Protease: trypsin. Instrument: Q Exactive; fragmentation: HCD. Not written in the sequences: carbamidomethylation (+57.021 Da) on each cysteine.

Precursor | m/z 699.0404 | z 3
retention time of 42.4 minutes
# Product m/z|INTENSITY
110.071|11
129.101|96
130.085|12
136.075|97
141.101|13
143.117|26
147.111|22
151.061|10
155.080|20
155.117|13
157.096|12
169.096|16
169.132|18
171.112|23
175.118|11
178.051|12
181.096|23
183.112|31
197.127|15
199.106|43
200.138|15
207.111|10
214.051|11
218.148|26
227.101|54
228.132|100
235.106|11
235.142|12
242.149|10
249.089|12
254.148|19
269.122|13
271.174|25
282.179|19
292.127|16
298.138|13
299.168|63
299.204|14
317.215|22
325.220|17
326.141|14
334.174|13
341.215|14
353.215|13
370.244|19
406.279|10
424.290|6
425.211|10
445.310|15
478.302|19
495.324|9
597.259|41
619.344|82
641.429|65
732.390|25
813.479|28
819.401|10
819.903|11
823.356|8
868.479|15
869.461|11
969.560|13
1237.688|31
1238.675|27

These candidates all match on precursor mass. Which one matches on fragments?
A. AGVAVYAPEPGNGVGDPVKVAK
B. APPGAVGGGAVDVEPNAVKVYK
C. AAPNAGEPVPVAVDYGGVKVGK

A
Series b and y, matched ions: 12 for A, 2 for B and 2 for C.

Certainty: very high
Marked peaks:
y1-H2O: 129.10
y1-NH3: 130.09
Y immonium: 136.08
internal AP-CO: 141.10
internal VA-CO: 143.12
y1: 147.11
internal PG: 155.08
internal GV: 157.10
internal AP: 169.10
internal PV-CO: 169.13
internal VA: 171.11
internal PV: 197.13
internal PE-CO: 199.11
a3: 200.14
internal YA-CO: 207.11
y2: 218.15
internal PE: 227.10
b3: 228.13
internal YA: 235.11
internal PGN: 269.12
a4: 271.17
internal APE: 298.14
b4: 299.17
y3-H2O: 299.20
y3: 317.22
internal PVK: 325.22
internal PGNG: 326.14
internal AVY: 334.17
internal PVKV: 424.29
internal PGNGV: 425.21
y4: 445.31
internal PVKVA: 495.32
y13++: 619.34
y6: 641.43
y15++: 732.39
y8: 813.48
y10: 969.56
y13: 1237.69